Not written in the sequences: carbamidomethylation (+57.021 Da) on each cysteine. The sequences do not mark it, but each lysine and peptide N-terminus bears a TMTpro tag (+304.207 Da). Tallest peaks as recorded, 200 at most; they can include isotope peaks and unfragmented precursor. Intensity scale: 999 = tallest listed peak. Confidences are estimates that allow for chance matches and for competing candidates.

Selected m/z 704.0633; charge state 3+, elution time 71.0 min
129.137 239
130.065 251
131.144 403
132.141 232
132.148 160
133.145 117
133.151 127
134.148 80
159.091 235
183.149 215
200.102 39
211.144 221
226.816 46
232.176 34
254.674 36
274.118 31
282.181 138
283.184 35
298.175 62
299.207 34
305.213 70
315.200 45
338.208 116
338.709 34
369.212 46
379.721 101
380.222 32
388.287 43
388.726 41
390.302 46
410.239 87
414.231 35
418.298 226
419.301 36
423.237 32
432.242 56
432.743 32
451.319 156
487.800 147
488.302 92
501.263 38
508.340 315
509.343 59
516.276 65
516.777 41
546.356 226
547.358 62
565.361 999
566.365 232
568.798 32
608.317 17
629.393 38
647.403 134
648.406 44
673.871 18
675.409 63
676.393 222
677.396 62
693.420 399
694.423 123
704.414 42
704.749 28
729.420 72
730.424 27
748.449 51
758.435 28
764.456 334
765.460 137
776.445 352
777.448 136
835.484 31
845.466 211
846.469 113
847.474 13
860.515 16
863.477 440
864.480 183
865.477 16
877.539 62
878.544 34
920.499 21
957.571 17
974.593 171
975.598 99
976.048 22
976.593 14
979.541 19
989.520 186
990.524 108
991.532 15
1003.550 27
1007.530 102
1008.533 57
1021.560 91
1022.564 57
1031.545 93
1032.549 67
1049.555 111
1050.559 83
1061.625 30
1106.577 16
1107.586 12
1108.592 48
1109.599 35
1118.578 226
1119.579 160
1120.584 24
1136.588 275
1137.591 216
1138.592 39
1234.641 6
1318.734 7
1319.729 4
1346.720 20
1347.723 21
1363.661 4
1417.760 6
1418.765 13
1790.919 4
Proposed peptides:
1) IQTESWSPLAQGGK | 0.99
Molecular formula: C82[13C]14H154N20[15N]4O28 | Explained intensity: 84% | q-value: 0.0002 | Order taken from the database: none
Fragment assignments: 565.361 -> y3, 863.477 -> b5, 131.144 -> reporter, 693.420 -> y4, 776.445 -> b4, 764.456 -> y5, 508.340 -> y2, 1136.588 -> b7, 129.137 -> reporter, 159.091 -> imm W, 566.365 -> y3+i, 132.141 -> reporter, 1118.578 -> b7-H2O, 546.356 -> b2, 418.298 -> b1, 676.393 -> y4-NH3, 211.144 -> internal PL, 1137.591 -> b7+i, 183.149 -> internal PL-CO, 845.466 -> b5-H2O, 864.480 -> b5+i, 974.593 -> y7, 1119.579 -> b7-H2O+i, 132.148 -> reporter, 451.319 -> y1, 487.800 -> y7(2+), 282.181 -> internal PLA, 765.460 -> y5+i, 777.448 -> b4+i, 647.403 -> b3, 133.151 -> reporter, 694.423 -> y4+i, 133.145 -> reporter, 846.469 -> b5-H2O+i, 1049.555 -> b6, 975.598 -> y7+i, 1031.545 -> b6-H2O, 488.302 -> y7(2+)+i, 1021.560 -> a6, 410.239 -> internal PLAQ, 1050.559 -> b6+i, 134.148 -> reporter, 305.213 -> tag ion, 1032.549 -> b6-H2O+i, 675.409 -> y4-H2O, 547.358 -> b2+i, 677.396 -> y4-NH3+i, 877.539 -> y6, 298.175 -> internal SPL, 509.343 -> y2+i, 1022.564 -> a6+i, 748.449 -> a4, 1108.592 -> a7, 390.302 -> a1, 369.212 -> internal SPLA, 648.406 -> b3+i, 200.102 -> internal AQ, 1138.592 -> b7+2i, 629.393 -> b3-H2O, 254.674 -> y2(2+), 419.301 -> b1+i, 283.184 -> internal PLA+i, 1109.599 -> a7+i, 878.544 -> y6+i, 274.118 -> internal SW, 835.484 -> a5, 1061.625 -> y8, 758.435 -> b4-H2O, 1120.584 -> b7-H2O+2i, 1347.723 -> b9+i, 1346.720 -> b9, 957.571 -> y7-NH3, 865.477 -> b5+2i, 860.515 -> y6-NH3, 976.593 -> y7+2i, 847.474 -> b5-H2O+2i, 1318.734 -> a9, 1417.760 -> b10, 1319.729 -> a9+i

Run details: Peptides were generated by digestion with trypsin. Run on Orbitrap Fusion Lumos.